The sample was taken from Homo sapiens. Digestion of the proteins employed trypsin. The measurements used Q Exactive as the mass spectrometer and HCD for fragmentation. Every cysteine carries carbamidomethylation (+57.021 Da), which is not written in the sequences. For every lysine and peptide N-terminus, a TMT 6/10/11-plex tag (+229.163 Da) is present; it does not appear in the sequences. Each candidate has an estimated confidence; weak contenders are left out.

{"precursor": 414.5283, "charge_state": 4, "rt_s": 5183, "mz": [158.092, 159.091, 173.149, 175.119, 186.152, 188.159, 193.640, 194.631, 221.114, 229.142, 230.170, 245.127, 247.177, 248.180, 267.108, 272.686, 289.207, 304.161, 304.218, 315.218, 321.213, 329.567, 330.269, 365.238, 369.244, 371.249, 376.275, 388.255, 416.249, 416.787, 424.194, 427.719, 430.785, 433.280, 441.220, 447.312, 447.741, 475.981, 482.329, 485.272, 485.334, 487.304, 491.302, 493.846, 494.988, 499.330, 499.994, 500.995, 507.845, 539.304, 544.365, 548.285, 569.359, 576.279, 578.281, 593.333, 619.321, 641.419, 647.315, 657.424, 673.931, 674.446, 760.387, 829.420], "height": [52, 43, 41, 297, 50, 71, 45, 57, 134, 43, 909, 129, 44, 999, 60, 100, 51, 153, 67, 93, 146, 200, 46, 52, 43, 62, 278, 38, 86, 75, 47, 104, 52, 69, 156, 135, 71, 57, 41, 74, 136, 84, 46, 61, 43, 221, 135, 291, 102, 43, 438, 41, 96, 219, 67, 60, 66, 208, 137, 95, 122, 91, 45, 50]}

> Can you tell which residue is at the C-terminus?
Lysine, written K.

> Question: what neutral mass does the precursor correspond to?
1654.084 Da, the result of (m/z minus 1.00728) times 4.

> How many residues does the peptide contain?
A total of 9 residues.

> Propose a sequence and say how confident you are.
* RLSAKPPAK, 0.99

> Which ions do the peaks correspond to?
mz,ion
230.170,cleaved tag
544.365,y3
376.275,y1
499.330,b5-NH3 2+
641.419,y4
321.213,y4 2+
447.312,y2
507.845,b5 2+
272.686,y3 2+
569.359,b3-NH3
657.424,b4
371.249,b6 3+
193.640,b1 2+
482.329,b2-NH3

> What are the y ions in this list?
y1, y2, y3 and y4.

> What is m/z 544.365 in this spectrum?
The peak at m/z 544.365 is y3: the last 3 residues (PAK), charge 1+.

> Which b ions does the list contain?
b1, b4, b5 and b6.

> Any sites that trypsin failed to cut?
Missed after R1; count 1.